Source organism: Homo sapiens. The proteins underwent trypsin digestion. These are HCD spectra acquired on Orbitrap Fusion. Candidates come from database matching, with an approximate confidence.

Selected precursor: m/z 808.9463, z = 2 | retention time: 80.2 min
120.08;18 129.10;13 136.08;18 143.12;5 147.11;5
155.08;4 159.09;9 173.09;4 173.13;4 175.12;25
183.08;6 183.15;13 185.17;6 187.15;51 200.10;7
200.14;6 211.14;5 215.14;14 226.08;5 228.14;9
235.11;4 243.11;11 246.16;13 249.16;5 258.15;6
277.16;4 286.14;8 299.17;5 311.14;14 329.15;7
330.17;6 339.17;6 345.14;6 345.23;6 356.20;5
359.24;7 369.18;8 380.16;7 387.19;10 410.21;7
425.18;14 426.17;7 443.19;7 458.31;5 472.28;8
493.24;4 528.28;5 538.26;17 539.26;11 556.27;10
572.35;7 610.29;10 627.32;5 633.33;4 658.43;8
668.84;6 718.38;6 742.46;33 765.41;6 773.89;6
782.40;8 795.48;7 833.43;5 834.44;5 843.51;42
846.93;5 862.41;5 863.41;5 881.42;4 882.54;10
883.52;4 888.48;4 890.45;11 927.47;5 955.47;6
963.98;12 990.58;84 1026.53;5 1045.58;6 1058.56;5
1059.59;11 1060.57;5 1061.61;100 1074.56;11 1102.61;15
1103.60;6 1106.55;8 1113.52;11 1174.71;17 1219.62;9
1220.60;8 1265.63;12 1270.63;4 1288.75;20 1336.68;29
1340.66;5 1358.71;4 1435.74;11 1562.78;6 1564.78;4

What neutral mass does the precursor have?
Applying (m/z − 1.00728) × 2 yields 1615.878 Da.

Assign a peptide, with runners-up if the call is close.
EAQNLAFTGLNLVAR
ID confidence: very strong
Runners-up: none in contention

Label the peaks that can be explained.
y1 +R at 175.12, y2 +A at 246.16, y3 +V at 345.23, y4 +L at 458.31, y5 +N at 572.35, y7 +GL at 742.46, y8 +T at 843.51, y9 +F at 990.58, y10 +A at 1061.61, y11 +L at 1174.71, y12 +N at 1288.75, b3 +EAQ at 329.15, b4 +N at 443.19, b5 +L at 556.27, b6 +A at 627.32, b2-H2O at 183.08, b3-H2O at 311.14, b4-H2O at 425.18, b4-NH3 at 426.17, b5-H2O at 538.26, a2 at 173.09, a5 at 528.28, int(AQ) at 200.10, int(NL-CO) at 200.14, int(NL) at 228.14, int(QN) at 243.11, int(NLA) at 299.17, int(QNL) at 356.20, imm(F) at 120.08

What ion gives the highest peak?
The annotation at m/z 1061.61 is y10, which stands for the last 10 residues (AFTGLNLVAR), charge 1+.

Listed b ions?
b3, b4, b5 and b6.